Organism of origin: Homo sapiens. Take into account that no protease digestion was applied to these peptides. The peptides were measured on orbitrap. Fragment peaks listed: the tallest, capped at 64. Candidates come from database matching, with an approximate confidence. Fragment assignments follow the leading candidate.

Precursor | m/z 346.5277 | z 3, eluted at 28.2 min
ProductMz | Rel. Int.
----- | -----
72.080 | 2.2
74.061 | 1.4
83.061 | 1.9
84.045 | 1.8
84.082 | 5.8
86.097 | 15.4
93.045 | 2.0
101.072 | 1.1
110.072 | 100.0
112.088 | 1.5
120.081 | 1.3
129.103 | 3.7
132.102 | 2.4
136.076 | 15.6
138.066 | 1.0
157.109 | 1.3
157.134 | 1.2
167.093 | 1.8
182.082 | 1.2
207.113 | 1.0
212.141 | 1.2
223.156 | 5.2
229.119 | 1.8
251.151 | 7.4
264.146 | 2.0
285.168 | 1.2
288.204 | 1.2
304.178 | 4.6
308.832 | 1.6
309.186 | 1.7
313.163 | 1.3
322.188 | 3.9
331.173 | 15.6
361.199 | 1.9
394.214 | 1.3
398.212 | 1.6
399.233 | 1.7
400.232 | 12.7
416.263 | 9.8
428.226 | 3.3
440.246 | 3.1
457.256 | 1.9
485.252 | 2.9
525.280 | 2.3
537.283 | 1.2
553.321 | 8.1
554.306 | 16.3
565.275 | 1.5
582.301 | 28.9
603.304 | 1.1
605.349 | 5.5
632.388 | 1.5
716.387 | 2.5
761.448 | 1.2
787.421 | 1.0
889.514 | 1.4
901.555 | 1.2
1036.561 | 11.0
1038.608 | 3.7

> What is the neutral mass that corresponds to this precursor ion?
The calculation (m/z − 1.00728) × 3 returns 1036.561 Da.

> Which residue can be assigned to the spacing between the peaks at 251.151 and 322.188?
The interval measures 71.037 and matches alanine (A), residue mass 71.037.

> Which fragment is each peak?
{"y1 +L": 132.102, "y2 +R": 288.204, "y3 +Q": 416.263, "y4 +H": 553.321, "y5 +Y": 716.387, "y6 +A": 787.421, "y6++": 394.214, "b2 +HL": 251.151, "b3 +A": 322.188, "b4 +Y": 485.252, "y3-NH3": 399.233, "b3-H2O": 304.178, "a2": 223.156, "a4": 457.256, "internal-QR": 285.168, "Imm-Q-NH3": 84.045, "Imm-L/I": 86.097, "Imm-Q": 101.072, "Imm-H": 110.072, "Imm-R-NH3": 112.088, "Imm-Y": 136.076}

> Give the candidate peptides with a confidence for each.
HLAYHQRL
Conf.: 99%

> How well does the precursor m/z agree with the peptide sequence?
m/z calculated: 346.5262. Resulting error: +4.4 ppm.

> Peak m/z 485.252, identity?
The signal at m/z 485.252 is annotated b4: the first 4 residues (HLAY), charge 1+.

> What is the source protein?
Zinc finger protein 445 (ZNF445, P59923), residues 499 to 506.

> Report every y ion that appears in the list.
y1, y2, y3, y4, y5 and y6.